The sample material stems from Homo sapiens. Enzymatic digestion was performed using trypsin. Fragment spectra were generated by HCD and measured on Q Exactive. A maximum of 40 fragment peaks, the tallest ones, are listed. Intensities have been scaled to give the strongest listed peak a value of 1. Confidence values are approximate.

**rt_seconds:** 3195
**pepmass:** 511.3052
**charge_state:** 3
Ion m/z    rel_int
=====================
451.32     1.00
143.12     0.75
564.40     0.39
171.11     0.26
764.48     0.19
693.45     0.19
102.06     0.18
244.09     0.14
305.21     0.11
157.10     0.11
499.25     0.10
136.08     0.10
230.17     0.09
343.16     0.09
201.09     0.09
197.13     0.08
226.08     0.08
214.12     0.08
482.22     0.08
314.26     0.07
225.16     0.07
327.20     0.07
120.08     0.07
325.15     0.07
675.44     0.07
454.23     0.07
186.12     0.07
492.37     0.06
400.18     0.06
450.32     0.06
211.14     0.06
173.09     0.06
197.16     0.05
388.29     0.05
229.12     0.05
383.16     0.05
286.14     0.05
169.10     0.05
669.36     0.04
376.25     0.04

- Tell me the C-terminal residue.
  That is lysine (K).

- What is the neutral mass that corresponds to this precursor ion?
  Neutral mass = 3 × (m/z − 1.00728) = 1530.894 Da.

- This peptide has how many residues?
  12 residues long.

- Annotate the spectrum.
  imm E at 102.06, a2+ at 143.12, int. VG at 157.10, b2+ at 171.11, int. AE-CO at 173.09, int. NV-CO at 186.12, int. AE at 201.09, int. NV at 214.12, int. EN-H2O at 226.08, int. VE at 229.12, int. EN at 244.09, int. GVE at 286.14, tag ion at 305.21, int. VEN-H2O at 325.15, b4+ at 327.20, int. VEN at 343.16, int. GVEN at 400.18, y1+ at 451.32, y2+ at 564.40, b7+ at 669.36, y3-H2O+ at 675.44, y3+ at 693.45, y4+ at 764.48

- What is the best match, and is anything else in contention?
  GIVGVENVAELK(tmtpro)
Match confidence: near certain, 99%

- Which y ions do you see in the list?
  y1, y2, y3 and y4.

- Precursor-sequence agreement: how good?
  The calculated m/z equals 511.3053; accordingly, the error equals -0.3 ppm.

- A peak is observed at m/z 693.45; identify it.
  At m/z 693.45 the ion is y3+, which denotes the last 3 residues (ELK), charge 1+.